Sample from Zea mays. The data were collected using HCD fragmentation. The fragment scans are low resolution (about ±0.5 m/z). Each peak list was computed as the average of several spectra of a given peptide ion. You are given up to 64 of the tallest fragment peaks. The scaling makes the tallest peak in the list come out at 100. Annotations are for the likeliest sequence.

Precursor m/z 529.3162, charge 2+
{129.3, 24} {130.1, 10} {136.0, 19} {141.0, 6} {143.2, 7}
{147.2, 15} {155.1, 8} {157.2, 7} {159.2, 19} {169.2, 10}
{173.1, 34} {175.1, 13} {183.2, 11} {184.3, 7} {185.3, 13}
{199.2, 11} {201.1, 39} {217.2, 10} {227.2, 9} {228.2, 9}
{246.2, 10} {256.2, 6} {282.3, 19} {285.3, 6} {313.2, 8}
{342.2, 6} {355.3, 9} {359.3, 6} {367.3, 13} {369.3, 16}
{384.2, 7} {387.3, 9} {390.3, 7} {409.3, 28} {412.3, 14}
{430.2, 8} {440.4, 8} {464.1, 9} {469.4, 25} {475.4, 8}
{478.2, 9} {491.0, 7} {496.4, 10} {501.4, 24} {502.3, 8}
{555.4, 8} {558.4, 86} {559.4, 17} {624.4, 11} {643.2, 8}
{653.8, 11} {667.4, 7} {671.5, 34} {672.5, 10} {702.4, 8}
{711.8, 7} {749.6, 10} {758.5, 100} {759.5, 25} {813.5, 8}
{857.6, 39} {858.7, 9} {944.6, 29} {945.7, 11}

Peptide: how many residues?
Length: 11 residues.

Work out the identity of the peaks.
m/z 147.2: y1 +K
m/z 246.2: y2 +V
m/z 501.4: y5 +PSA
m/z 558.4: y6 +G
m/z 671.5: y7 +I
m/z 758.5: y8 +S
m/z 857.6: y9 +V
m/z 944.6: y10 +S
m/z 201.1: b2 +LS
m/z 387.3: b4 +VS
m/z 183.2: b2-18
m/z 282.3: b3-18
m/z 369.3: b4-18
m/z 173.1: a2
m/z 359.3: a4
m/z 502.3: y5 M+1
m/z 559.4: y6 M+1
m/z 672.5: y7 M+1
m/z 759.5: y8 M+1
m/z 858.7: y9 M+1
m/z 945.7: y10 M+1

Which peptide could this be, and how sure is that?
1. LSVSIGPSAVK (99%)

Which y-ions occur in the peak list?
y1, y2, y5, y6, y7, y8, y9 and y10.

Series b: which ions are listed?
b2 and b4.

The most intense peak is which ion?
The ion observed at m/z 758.5 is y8. It represents the last 8 residues (SIGPSAVK), charge 1+.